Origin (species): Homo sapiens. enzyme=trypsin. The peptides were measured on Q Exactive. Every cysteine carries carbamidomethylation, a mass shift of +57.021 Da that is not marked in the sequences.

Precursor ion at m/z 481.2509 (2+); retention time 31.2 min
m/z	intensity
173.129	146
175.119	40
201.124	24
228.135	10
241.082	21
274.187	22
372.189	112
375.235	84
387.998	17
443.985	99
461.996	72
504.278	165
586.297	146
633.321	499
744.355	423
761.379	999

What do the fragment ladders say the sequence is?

For precursor m/z 481.2509 and charge 2+: neutral mass 960.487 Da.

Stepping through the y ions from the C-terminus, beginning from water plus a proton (19.018):
y1 175.119: +156.101 = R
y2 274.187: +99.068 = V
y3 375.235: +101.048 = T
y4 504.278: +129.043 = E
y5 633.321: +129.043 = E
y6 761.379: +128.058 = Q
Beyond the last y ion, up to the whole peptide (MH+): 200.12 = a gap that fits L/I + S, or T + V (order open)

The steps fix <200.12>QEETVR, where a mass stands for residues that they leave open.

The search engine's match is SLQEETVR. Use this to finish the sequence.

The gap of 200.12 is SL, calculated 200.116.
The peptide's calculated mass is 960.488 Da.

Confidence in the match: 99%
Matched peaks:
173.129  a2
175.119  y1
201.124  b2
274.187  y2
372.189  y6-H2O²⁺
375.235  y3
504.278  y4
633.321  y5
744.355  y6-NH3
761.379  y6